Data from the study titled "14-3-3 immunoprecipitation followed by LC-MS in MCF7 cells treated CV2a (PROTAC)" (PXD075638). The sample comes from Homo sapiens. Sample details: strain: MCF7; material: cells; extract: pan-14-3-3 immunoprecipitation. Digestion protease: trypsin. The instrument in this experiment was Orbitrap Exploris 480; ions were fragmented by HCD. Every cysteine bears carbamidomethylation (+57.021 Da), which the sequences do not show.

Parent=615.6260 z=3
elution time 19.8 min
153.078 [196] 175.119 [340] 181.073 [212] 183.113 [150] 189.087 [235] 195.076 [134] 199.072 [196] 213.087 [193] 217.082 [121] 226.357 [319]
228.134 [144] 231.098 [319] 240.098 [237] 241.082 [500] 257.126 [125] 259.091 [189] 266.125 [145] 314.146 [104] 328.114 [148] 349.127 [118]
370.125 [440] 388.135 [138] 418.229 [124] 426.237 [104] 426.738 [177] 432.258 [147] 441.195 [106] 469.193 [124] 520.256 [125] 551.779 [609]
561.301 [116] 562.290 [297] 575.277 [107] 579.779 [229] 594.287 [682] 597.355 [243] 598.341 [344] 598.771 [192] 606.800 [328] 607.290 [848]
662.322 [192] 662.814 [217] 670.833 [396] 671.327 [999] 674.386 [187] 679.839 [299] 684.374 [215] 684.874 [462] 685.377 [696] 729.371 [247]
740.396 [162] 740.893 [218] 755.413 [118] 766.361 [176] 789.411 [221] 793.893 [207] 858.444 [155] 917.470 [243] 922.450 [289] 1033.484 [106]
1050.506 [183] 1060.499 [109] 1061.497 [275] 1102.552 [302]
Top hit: EEEVQQGQQDLEKER
P(correct): 0.99
PTMs: none; Precursor error: +0.7 ppm; Share of listed intensity explained: 47%; Backbone bonds with an ion: 10 of 14; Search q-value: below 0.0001; Protein match: A-kinase anchor protein 13 (AKAP13, Q12802); Location: 2623-2637; Species: Homo sapiens; Observed mass: 1843.856 Da; Residues the ladder does not order: G7-Q8, K13-E14
Identified fragments:
153.078 [196] [unassigned] 175.119 [340] [y1] 181.073 [212] [unassigned] 183.113 [150] [unassigned] 189.087 [235] [unassigned] 195.076 [134] [unassigned] 199.072 [196] [unassigned] 213.087 [193] [unassigned] 217.082 [121] [unassigned] 226.357 [319] [unassigned]
228.134 [144] [int VQ] 231.098 [319] [a2] 240.098 [237] [unassigned] 241.082 [500] [b2-H2O] 257.126 [125] [int QQ] 259.091 [189] [b2] 266.125 [145] [unassigned] 314.146 [104] [int QQG] 328.114 [148] [unassigned] 349.127 [118] [unassigned]
370.125 [440] [b3-H2O] 388.135 [138] [b3] 418.229 [124] [unassigned] 426.237 [104] [unassigned] 426.738 [177] [unassigned] 432.258 [147] [y3] 441.195 [106] [unassigned] 469.193 [124] [b4-H2O] 520.256 [125] [unassigned] 551.779 [609] [y9^2]
561.301 [116] [y4] 562.290 [297] [unassigned] 575.277 [107] [unassigned] 579.779 [229] [unassigned] 594.287 [682] [unassigned] 597.355 [243] [unassigned] 598.341 [344] [unassigned] 598.771 [192] [unassigned] 606.800 [328] [y10-H2O^2] 607.290 [848] [y10-NH3^2]
662.322 [192] [unassigned] 662.814 [217] [unassigned] 670.833 [396] [y11-H2O^2] 671.327 [999] [y11-NH3^2] 674.386 [187] [y5] 679.839 [299] [y11^2] 684.374 [215] [unassigned] 684.874 [462] [unassigned] 685.377 [696] [unassigned] 729.371 [247] [y12^2]
740.396 [162] [unassigned] 740.893 [218] [unassigned] 755.413 [118] [unassigned] 766.361 [176] [unassigned] 789.411 [221] [y6] 793.893 [207] [y13^2] 858.444 [155] [unassigned] 917.470 [243] [y7] 922.450 [289] [unassigned] 1033.484 [106] [unassigned]
1050.506 [183] [unassigned] 1060.499 [109] [unassigned] 1061.497 [275] [unassigned] 1102.552 [302] [y9]